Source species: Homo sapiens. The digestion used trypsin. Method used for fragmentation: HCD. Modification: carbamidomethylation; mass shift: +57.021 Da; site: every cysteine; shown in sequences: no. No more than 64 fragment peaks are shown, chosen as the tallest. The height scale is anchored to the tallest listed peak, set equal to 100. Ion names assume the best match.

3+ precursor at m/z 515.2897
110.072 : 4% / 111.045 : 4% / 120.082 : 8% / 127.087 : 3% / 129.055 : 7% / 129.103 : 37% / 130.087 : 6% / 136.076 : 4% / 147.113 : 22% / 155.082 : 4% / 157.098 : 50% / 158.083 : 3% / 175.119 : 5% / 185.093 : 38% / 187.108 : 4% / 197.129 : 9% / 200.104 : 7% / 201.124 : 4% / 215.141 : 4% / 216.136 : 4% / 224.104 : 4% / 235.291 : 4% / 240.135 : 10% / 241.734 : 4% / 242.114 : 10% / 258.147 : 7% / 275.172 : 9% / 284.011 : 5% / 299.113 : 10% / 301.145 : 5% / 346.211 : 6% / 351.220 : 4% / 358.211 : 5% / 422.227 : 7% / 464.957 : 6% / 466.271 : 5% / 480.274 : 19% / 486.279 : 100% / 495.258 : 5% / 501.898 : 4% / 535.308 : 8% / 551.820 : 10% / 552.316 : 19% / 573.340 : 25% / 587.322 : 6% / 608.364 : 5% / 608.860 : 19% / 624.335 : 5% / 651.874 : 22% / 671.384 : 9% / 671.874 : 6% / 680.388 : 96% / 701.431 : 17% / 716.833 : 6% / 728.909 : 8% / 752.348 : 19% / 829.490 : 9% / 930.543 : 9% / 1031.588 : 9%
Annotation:
127.087,int PG-CO
129.103,y1-H2O
130.087,y1-NH3
147.113,y1
155.082,int PG
157.098,a2
185.093,b2
200.104,int AGA
201.124,y2-NH3
224.104,b3-H2O
242.114,b3
258.147,y3-NH3
275.172,y3
346.211,y4
351.220,y7(2+)
358.211,int TQK
486.279,y15(3+)
495.258,b6-H2O
551.820,y11(2+)
573.340,y6
608.364,y12(2+)
651.874,y13(2+)
671.384,y14-H2O(2+)
671.874,y14-NH3(2+)
680.388,y14(2+)
701.431,y7
728.909,y15(2+)
829.490,y8
930.543,y9
1031.588,y10
Shortlist: {"SPGSLATTQKNIAGAK": "99%"}
Calculated monoisotopic mass: 1542.8366 Da
Precursor error: +6.9 ppm
Intensity explained: 72%
Bond coverage: 13 of 15
Taxon: Homo sapiens
Measured neutral mass: 1542.847 Da
Residues whose order the peaks leave open: N11-I12, G14-A15